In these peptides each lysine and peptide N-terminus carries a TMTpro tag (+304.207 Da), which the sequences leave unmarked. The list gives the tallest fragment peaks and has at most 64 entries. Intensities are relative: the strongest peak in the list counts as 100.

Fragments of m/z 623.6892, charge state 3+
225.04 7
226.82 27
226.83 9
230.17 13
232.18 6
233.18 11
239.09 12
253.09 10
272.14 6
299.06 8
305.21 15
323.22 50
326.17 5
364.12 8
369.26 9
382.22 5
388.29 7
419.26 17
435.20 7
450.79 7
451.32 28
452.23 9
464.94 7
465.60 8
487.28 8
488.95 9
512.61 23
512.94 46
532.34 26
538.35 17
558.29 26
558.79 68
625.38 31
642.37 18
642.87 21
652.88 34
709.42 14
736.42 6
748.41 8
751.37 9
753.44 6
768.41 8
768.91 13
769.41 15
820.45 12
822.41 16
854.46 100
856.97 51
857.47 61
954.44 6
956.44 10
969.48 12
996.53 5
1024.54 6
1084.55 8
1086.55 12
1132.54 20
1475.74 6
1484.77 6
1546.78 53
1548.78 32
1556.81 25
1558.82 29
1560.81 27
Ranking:
1. KYFAEGIYGGR [90%]
Modifications: only the fixed ones
Mass error: +0.9 ppm
Bond coverage: 6 of 10
Protein: Putative phosphoglycerol transferase (Bd1676, Q6MMF7)
Position in protein: 543-553
Organism: Bdellovibrio bacteriovorus
Neutral mass: 1868.046 Da
Residues the ladder does not order: E5-G6, Y8-R11
What each peak is: 452.23 -> y_4 | 751.37 -> y_7 | 822.41 -> y_8 | 969.48 -> y_9 | 1132.54 -> y_10 | 369.26 -> b_1^2 | 450.79 -> b_2^2 | 652.88 -> b_6^2 | 709.42 -> b_7^2 | 272.14 -> y_3-NH3 | 435.20 -> y_4-NH3 | 305.21 -> cleaved tag

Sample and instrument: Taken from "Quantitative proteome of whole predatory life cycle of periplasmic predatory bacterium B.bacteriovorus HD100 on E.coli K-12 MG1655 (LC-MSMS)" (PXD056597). Taxonomy: Bdellovibrio bacteriovorus HD100. Recorded for this sample: strain: HD100 and K-12 MG1655; material: cell pellet; genotype: wild type; medium: Ca/HEPES buffer. Protease used: trypsin. Instrument used: Orbitrap Fusion Lumos.